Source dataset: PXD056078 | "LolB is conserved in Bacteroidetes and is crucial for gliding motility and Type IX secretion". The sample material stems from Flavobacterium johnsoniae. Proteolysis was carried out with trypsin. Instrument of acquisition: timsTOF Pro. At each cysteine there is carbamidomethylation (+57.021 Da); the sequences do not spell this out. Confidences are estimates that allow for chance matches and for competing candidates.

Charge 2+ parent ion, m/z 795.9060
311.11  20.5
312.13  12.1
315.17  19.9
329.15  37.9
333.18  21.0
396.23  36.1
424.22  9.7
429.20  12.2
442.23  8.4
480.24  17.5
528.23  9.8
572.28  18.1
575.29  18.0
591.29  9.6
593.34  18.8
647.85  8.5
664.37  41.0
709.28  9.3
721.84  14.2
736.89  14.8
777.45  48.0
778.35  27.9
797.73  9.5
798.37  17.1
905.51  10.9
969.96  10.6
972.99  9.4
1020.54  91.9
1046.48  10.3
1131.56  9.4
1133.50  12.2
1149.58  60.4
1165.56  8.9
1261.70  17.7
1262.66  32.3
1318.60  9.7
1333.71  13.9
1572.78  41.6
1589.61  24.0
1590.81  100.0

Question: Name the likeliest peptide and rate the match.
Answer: EQALEDGAIALFGEK, 99%

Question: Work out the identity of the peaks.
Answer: 1590.81 = precursor, 1020.54 = y10, 1149.58 = y11, 777.45 = y7, 664.37 = y6, 329.15 = b3, 1262.66 = y12, 333.18 = y3, 315.17 = y3-H2O, 593.34 = y5, 575.29 = y11++, 480.24 = y4, 1333.71 = y13, 905.51 = y9, 424.22 = b4-H2O, 1131.56 = y11-H2O, 442.23 = b4

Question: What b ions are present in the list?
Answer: b3 and b4.

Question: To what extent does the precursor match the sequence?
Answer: The theoretical value, m/z 795.9041, yields a relative error of +2.4 ppm.

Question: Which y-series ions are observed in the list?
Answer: y3, y4, y5, y6, y7, y9, y10, y11, y12 and y13.